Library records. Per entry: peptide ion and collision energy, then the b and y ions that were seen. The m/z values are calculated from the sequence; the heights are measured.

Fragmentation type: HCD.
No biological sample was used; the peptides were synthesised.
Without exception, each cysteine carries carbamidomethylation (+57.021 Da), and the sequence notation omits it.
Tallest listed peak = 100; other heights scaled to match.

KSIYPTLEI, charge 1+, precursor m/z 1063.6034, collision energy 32
216.13 6 b2
329.22 9 b3
374.23 9 y3
492.28 52 b4
572.33 100 y5
589.33 5 b5
690.38 10 b6
735.39 38 y6
803.47 33 b7
932.51 26 b8

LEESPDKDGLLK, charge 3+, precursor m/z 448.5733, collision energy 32
147.11 63 y1
243.13 32 b2
260.20 24 y2
337.22 2 y6^2+
372.18 2 b3
394.73 5 y7^2+
430.30 30 y4
443.26 100 y8^2+
486.77 60 y9^2+
545.33 27 y5
551.29 14 y10^2+
615.81 32 y11^2+
673.42 28 y6
788.45 32 y7
885.50 61 y8
971.43 10 b9
972.54 21 y9
1084.52 5 b10

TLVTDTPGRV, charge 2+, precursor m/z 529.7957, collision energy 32
215.14 100 b2
314.21 11 b3
331.21 1 y3
415.26 3 b4
422.73 2 y8^2+
428.26 22 y4
529.31 43 y5
644.34 29 y6
728.38 2 b7
745.38 89 y7
844.45 70 y8
957.54 1 y9

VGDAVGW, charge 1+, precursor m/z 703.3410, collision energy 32
157.10 7 b2
205.10 9 y1
262.12 17 y2
272.12 47 b3
343.16 100 b4
361.19 7 y3
442.23 14 b5
499.25 4 b6